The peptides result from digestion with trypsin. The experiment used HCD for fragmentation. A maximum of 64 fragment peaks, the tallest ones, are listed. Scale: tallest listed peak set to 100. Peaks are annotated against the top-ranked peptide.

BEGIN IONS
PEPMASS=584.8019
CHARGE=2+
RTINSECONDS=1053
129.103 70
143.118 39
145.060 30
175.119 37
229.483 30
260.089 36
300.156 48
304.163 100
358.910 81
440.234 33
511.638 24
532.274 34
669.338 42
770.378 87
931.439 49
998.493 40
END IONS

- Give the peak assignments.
  175.119,y1 +R
304.163,y2 +E
532.274,y4 +LD
669.338,y5 +H
770.378,y6 +T
998.493,y8 +EV
300.156,b3 +VAE
143.118,a2

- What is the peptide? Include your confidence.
  VAEVTHLDER
Probability: 99%
Runners-up: nothing close

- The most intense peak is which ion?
  Ion: y2. m/z: 304.163. Corresponds to the last 2 residues (ER), charge 1+.

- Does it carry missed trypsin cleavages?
  No, none.

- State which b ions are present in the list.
  b3.